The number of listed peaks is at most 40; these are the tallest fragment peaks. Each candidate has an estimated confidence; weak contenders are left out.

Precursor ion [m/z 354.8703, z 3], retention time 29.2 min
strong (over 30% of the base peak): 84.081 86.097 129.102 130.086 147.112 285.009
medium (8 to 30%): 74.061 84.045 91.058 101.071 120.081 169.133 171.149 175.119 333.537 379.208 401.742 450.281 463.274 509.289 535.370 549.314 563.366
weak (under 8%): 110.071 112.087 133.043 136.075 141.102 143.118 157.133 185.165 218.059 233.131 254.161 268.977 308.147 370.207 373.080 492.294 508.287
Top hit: M[Oxidation]LDRIASIK (0.90)
Modifications: oxidation on M1
Monoisotopic mass: 1061.5903 Da
Precursor mass error: -1.2 ppm
Backbone bonds with an ion: 2 of 8
Source protein: Oxalate oxidoreductase subunit beta (Moth_1591, Q2RI42)
Protein positions: 1-9
Observed mass: 1061.589 Da
Order not shown by the fragments: M1-L2, D3-I8
What each peak is: {"y1++": 74.061, "immonium K-NH3": 84.081, "immonium L/I": 86.097, "immonium R-NH3": 112.087, "y1-H2O": 129.102, "y1-NH3": 130.086, "y1": 147.112, "a2": 233.131, "precursor-CH4SO+++": 333.537, "y7++": 401.742}

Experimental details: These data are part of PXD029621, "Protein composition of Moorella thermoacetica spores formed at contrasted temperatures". Sample organism: Moorella thermoacetica ATCC 39073. Sample conditions: strain: ATCC 39073; material: spores; treatment: sporulation at 55 °C; medium: meat liver agar; extract: total spore protein extract. Protein digestion was performed with trypsin. Instrument = Exactive Plus; fragmentation = HCD.